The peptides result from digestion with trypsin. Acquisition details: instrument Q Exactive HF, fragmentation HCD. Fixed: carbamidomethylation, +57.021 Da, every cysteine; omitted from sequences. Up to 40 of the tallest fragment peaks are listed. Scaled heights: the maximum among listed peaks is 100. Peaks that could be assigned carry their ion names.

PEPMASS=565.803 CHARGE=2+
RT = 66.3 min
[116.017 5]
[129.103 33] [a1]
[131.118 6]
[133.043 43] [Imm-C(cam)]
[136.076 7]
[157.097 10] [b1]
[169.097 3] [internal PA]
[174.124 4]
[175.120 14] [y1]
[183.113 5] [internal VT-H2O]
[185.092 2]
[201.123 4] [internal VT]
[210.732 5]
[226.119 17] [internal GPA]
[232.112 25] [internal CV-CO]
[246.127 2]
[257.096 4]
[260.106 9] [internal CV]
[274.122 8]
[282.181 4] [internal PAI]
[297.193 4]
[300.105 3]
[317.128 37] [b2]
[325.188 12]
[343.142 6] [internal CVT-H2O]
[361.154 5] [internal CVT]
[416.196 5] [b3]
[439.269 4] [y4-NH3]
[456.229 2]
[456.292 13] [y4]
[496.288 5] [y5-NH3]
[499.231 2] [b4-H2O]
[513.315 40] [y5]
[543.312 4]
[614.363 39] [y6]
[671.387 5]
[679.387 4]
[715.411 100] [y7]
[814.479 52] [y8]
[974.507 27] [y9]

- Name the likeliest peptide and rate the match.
  (carb)-ICVTTGPAIR, probability 85% / another sequence or form, probability 15%

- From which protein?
  YmaF family (CD630_36200, Q181M3), residues 77 to 86.

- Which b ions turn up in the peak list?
  b1, b2 and b3.